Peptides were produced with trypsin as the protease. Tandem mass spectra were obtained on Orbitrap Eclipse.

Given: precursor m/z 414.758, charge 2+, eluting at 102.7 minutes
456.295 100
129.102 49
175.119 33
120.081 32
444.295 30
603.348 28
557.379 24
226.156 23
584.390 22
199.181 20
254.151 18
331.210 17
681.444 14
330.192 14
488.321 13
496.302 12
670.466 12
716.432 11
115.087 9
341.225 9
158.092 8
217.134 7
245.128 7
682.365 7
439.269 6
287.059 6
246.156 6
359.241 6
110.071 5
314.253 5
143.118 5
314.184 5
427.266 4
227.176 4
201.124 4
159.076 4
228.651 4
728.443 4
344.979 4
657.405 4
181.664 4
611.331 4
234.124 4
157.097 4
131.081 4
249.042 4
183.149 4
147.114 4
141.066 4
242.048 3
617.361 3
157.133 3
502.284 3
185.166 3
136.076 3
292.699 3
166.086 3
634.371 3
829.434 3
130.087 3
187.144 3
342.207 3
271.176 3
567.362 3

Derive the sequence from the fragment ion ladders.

Converting the precursor at m/z 414.758 (2+) to neutral mass gives 827.501 Da.

For the y series, read from the C-terminus and start from water plus a proton (19.018):
y1 175.119: +156.101 = R
y2 246.156: +71.037 = A
y3 359.241: +113.085 = L/I
y4 456.295: +97.054 = P
y5 584.390: +128.095 = K
y6 681.444: +97.054 = P
Gap between the last y ion and the whole peptide (MH+): 147.06 = F

The match is the peptide FPKPLAR. Its calculated mass is 827.502 Da. The ladders do not distinguish L from I.

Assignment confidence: secure
Peak annotations:
120.081,imm F
158.092,y1-NH3
175.119,y1
217.134,a2
228.651,y4++
245.128,b2
246.156,y2
292.699,y5++
341.225,y6++
359.241,y3
439.269,y4-NH3
456.295,y4
567.362,y5-NH3
584.390,y5
681.444,y6
Probably co-isolated: GTLLLGVR, 2+, precursor 414.77. Ions: b2 159.076, y3 331.210, y4 444.295, y5 557.379, y6 670.466